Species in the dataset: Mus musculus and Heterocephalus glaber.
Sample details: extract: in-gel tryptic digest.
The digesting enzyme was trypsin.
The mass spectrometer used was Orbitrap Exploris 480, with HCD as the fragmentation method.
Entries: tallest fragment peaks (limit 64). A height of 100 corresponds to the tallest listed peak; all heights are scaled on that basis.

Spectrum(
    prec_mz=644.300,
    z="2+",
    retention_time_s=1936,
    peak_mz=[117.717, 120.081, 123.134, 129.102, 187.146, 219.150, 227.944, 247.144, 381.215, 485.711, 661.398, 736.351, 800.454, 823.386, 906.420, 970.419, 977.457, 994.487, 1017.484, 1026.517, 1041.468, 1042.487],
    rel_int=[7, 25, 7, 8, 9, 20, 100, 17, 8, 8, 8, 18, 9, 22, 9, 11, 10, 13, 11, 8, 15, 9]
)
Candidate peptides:
#1 VFAM(ox)SPEEFSK (confidence 99%)
PTMs: oxidation on M4 | Elemental formula: C58H86N12O19S | Explained intensity: 49% | Backbone bonds with an ion: 5 of 10 | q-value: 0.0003 | Neutral mass: 1286.585 Da | Stretches of unproven order: V1-F2, P6-E8, F9-K11
Peak assignments: 120.081 (Imm-F), 129.102 (y1-H2O), 219.150 (a2), 247.144 (b2), 381.215 (y3), 485.711 (y8^2), 736.351 (y6), 823.386 (y7), 906.420 (y8-CH4SO), 970.419 (y8), 977.457 (y9-CH4SO), 1041.468 (y9)